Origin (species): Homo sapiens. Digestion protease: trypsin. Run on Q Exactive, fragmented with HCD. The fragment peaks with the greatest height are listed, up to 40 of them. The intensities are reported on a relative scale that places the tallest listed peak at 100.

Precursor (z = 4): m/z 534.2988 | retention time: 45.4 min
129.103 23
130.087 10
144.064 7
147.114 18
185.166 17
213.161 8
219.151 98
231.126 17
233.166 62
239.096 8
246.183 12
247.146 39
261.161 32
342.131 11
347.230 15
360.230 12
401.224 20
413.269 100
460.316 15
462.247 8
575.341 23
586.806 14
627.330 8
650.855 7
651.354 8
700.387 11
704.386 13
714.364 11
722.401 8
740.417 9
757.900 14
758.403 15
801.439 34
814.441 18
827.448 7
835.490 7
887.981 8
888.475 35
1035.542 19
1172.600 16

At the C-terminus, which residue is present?
K, that is, lysine.

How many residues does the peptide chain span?
Residues: 18.

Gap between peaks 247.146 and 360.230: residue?
Gap 113.084: leucine or isoleucine (L/I), residue mass 113.084.

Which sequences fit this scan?
FVIFLDVKHFSPEDLTVK (almost certain, 99%)

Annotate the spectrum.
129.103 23 y1-H2O
130.087 10 y1-NH3
144.064 7 none
147.114 18 y1
185.166 17 int. VI-CO
213.161 8 int. VI
219.151 98 a2
231.126 17 none
233.166 62 int. IF-CO
239.096 8 none
246.183 12 y2
247.146 39 b2
261.161 32 int. IF
342.131 11 int. PED
347.230 15 y3
360.230 12 b3
401.224 20 y7(2+)
413.269 100 none
460.316 15 y4
462.247 8 none
575.341 23 y5
586.806 14 y10(2+)
627.330 8 none
650.855 7 y11(2+)
651.354 8 y11(2+)+i
700.387 11 y12(2+)
704.386 13 y6
714.364 11 none
722.401 8 none
740.417 9 none
757.900 14 y13(2+)
758.403 15 y13(2+)+i
801.439 34 y7
814.441 18 y14(2+)
827.448 7 none
835.490 7 none
887.981 8 y15(2+)
888.475 35 y8
1035.542 19 y9
1172.600 16 y10

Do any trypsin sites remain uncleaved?
1: after K8.

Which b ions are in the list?
b2 and b3.

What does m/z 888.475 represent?
The signal at m/z 888.475 is annotated y8: the last 8 residues (SPEDLTVK), charge 1+.

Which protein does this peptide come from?
Alpha-crystallin A chain (CRYAA, P02489), residues 71 to 88.